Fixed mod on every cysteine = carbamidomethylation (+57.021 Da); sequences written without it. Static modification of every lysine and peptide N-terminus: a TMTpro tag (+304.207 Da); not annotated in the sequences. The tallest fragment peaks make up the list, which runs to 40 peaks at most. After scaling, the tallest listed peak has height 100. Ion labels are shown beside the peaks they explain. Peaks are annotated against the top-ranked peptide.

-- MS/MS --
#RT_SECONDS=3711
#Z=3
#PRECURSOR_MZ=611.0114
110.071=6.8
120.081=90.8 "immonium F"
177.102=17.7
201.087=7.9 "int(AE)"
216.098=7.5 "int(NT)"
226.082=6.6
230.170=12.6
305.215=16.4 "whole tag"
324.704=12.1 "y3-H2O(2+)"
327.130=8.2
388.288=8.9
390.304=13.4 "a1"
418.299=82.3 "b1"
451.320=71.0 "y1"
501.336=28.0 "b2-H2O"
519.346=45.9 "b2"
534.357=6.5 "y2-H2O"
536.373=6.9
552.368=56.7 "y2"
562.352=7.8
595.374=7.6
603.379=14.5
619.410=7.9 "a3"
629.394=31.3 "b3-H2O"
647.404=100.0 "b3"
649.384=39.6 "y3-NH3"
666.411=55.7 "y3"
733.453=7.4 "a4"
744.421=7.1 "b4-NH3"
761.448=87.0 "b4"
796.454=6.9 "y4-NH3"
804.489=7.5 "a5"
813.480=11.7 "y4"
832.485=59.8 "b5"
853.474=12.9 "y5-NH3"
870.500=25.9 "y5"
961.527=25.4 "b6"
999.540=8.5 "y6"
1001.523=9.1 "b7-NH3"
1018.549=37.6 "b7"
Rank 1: ITQNAEGFNTK [very high]
Modifications: only the fixed ones | Formula: C68[13C]14H133N17[15N]4O25 | Calculated monoisotopic mass: 1830.0133 Da | Precursor mass error: -0.5 ppm | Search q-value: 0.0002 | Neutral mass: 1830.012 Da

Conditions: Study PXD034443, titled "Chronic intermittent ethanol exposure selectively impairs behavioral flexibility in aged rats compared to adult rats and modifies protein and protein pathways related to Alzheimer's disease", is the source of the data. Organism: Rattus norvegicus. Experimental condition: material: hippocampus; time: young adult (8 weeks old at start); tmt mix: ethanol gavage and water gavage rats; fraction: 5. Proteins were subjected to digestion with trypsin. Which instrument? Q Exactive HF.